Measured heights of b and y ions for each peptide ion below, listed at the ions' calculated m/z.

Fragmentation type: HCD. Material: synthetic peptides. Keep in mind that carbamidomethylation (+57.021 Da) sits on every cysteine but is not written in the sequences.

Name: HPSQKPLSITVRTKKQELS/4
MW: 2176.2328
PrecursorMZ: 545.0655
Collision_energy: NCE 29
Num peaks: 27
106.050 15 y1
110.071 116 imm(H)
219.134 7 y2
235.119 50 b2
289.656 6 b5^2
322.151 5 b3
338.182 17 b6^2
348.177 3 y3
394.724 16 b7^2
438.240 3 b8^2
450.210 13 b4
494.782 2 b9^2
533.986 78 y14^3
545.306 999 b10^2
568.009 3 b15^3
576.684 5 y15^3
578.305 14 b5
595.349 9 y10^2
610.695 3 b16^3
648.381 28 y17^3
653.709 7 b17^3
680.732 138 y18^3
691.404 9 b18^3
695.407 56 y12^2
751.949 18 y13^2
800.475 61 y14^2
864.523 5 y15^2

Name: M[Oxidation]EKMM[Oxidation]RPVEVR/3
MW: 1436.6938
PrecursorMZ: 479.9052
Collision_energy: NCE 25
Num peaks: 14
175.119 141 y1
274.187 888 y2
277.085 114 b2
300.179 47 y5^2
378.230 47 y6^2
405.180 31 b3
420.182 228 b6^2
451.747 52 y7^2
517.268 629 y8^2
581.315 664 y9^2
582.764 999 b9^2
599.351 252 y5
632.298 97 b10^2
645.836 317 y10^2

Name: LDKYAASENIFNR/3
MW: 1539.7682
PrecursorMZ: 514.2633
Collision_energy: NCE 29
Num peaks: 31
175.119 91 y1
218.619 15 y3^2
229.118 46 b2
275.161 23 y4^2
289.162 179 y2
296.160 4 b5^2
331.679 5 b6^2
332.182 12 y5^2
357.213 16 b3
375.195 13 b7^2
436.230 999 y3
439.716 19 b8^2
440.220 10 y7^2
496.738 41 b9^2
520.277 32 b4
549.314 242 y4
553.280 17 b10^2
591.314 83 b5
656.836 34 y11^2
662.351 128 b6
663.357 395 y5
714.349 45 y12^2
749.383 79 b7
792.400 58 y6
878.425 72 b8
879.432 68 y7
950.469 19 y8
992.468 152 b9
1021.506 21 y9
1105.552 3 b10
1184.569 13 y10

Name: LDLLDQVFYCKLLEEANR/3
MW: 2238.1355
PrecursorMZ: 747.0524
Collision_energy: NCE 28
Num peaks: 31
175.119 47 y1
229.118 251 b2
289.162 8 y2
342.202 415 b3
360.199 55 y3
455.286 57 b4
486.777 40 y8^2
489.242 103 y4
566.793 68 y9^2
570.313 57 b5
618.284 181 y5
648.324 158 y10^2
698.372 44 b6
721.858 387 y11^2
731.368 167 y6
754.895 8 b12^2
771.393 187 y12^2
797.440 56 b7
835.422 215 y13^2
844.452 93 y7
875.958 11 b14^2
892.935 999 y14^2
940.479 11 b15^2
944.509 27 b8
949.477 604 y15^2
972.547 34 y8
1006.019 375 y16^2
1063.533 278 y17^2
1132.578 59 y9
1295.641 41 y10
1442.710 33 y11

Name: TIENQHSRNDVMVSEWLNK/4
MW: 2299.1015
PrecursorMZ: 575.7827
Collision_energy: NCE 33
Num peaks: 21
147.113 132 y1
215.139 171 b2
261.156 370 y2
374.240 188 y3
388.701 14 y6^2
399.187 98 b10^3
483.741 18 b8^2
560.319 294 y4
572.283 19 y14^3
598.276 999 b10^2
647.810 557 b11^2
689.362 120 y5
713.331 248 b12^2
762.865 47 b13^2
776.394 460 y6
789.391 27 y13^2
806.381 49 b14^2
857.920 29 y14^2
875.462 180 y7
1006.503 40 y8
1195.545 17 b10